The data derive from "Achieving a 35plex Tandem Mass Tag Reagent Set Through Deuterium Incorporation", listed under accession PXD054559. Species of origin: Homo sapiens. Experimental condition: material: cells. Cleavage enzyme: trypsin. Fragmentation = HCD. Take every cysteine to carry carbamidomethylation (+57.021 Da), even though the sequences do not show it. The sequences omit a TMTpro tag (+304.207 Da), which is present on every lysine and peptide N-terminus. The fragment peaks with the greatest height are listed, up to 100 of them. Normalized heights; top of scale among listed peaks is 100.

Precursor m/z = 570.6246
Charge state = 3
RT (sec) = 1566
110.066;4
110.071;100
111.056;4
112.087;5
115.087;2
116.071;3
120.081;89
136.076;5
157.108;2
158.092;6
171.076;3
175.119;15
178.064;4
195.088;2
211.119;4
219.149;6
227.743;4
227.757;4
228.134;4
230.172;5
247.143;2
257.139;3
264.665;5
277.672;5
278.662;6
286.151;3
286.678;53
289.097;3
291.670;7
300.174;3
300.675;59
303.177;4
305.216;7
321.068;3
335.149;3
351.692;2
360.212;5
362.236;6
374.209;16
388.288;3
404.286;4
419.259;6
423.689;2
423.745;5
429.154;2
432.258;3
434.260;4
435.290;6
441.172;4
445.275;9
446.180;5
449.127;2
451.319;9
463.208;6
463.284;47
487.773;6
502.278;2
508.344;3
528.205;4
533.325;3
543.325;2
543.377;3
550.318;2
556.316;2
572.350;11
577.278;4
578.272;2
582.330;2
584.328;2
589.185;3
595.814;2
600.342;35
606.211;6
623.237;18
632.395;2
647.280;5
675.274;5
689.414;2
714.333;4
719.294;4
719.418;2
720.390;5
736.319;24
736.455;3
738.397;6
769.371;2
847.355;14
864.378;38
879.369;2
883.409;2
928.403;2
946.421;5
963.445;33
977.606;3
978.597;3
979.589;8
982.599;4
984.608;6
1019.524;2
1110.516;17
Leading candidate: GTHFVQLCCQR
Probability correct: 99%
Modified residues: only the fixed ones | Theoretical neutral mass: 1708.8462 Da | Precursor mass error: +3.4 ppm | Matched intensity: 70% | Backbone bonds with an ion: 10 of 10 | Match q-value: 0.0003 | Source protein: Methylcrotonoyl-CoA carboxylase beta chain, mitochondrial (MCCC2, Q9HCC0) | Protein positions: 384-394 | Residues whose order the peaks leave open: none
Annotated peaks: 175.119 (y1+), 303.177 (y2+), 463.208 (y3+), 623.237 (y4+), 736.319 (y5+), 864.378 (y6+), 963.445 (y7+), 1110.516 (y8+), 362.236 (b1+), 463.284 (b2+), 600.342 (b3+), 300.675 (b3++), 374.209 (b4++), 423.745 (b5++), 487.773 (b6++), 157.108 (y1-H2O+), 158.092 (y1-NH3+), 286.151 (y2-NH3+), 446.180 (y3-NH3+), 606.211 (y4-NH3+), 719.294 (y5-NH3+), 847.355 (y6-NH3+), 946.421 (y7-NH3+), 445.275 (b2-H2O+), 582.330 (b3-H2O+), 291.670 (b3-H2O++), 435.290 (a2+), 572.350 (a3+), 219.149 (int FV-CO), 228.134 (int VQ), 247.143 (int FV), 289.097 (int CQ), 321.068 (int CC), 449.127 (int CCQ), 110.071 (imm(H)), 112.087 (imm(R-NH3)), 120.081 (imm(F)), 305.216 (tag ion)